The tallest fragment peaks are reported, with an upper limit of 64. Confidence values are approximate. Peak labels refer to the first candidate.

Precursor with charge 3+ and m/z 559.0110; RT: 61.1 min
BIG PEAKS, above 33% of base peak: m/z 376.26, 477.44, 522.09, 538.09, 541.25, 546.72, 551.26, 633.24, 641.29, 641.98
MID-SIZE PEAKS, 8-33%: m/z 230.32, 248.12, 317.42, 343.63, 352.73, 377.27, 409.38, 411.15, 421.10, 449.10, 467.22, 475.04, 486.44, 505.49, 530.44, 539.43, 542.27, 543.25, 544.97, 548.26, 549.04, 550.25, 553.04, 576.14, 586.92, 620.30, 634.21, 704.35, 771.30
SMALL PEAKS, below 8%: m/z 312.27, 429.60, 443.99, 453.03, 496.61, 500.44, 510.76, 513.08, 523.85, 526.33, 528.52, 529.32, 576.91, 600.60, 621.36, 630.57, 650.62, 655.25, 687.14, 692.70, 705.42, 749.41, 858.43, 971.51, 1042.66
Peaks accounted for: 376.26: y1, 633.24: y3, 317.42: y3++, 704.35: y4, 352.73: y4++, 409.38: y5++, 771.30: b6, 858.43: b7, 971.51: b8, 486.44: b8++, 1042.66: b9, 522.09: b9++, 650.62: b11++, 655.25: b5-NH3, 477.44: b8-H2O++, 641.29: b11-H2O++, 500.44: a3, 553.04: precursor-H2O+++, 377.27: y1 iso1, 634.21: y3 iso1, 705.42: y4 iso1
Peptide: [+229.1629]-LQGSGVSLASK[+42.0106]K[+229.1629]
Est. probability: 0.99
PTMs: a TMT 6/10/11-plex tag on the N-terminus, acetylation on K11 and a TMT 6/10/11-plex tag on K12
Chemical formula: C68[13C]8H133N17[15N]2O22
Theoretical neutral mass: 1674.0082 Da
Mass error: +1.8 ppm
Backbone bonds with an ion: 5 of 11
Source protein: Neuroblast differentiation-associated protein AHNAK (AHNAK, Q09666)
Location: 5848-5859
Species: Homo sapiens
Observed mass: 1674.011 Da
Residues the ladder does not order: L1-V6, S10-K11

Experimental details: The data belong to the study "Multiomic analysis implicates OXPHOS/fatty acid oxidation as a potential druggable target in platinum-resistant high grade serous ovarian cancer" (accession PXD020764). Sample origin: Homo sapiens. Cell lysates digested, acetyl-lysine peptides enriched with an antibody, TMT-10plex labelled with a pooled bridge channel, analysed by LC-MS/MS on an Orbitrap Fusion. Recorded for this sample: material: cells; health: high grade serous ovarian cancer; extract: acetyl-lysine peptide enrichment (acetylome); multiplexed conditions: cell line pairs (platinum-sensitive and resistant), carboplatin 8 h, 24 h or vehicle, plus bridge channel. Digested with trypsin. Acquisition: CID on Orbitrap Fusion. Fragment tolerance: 0.5 m/z.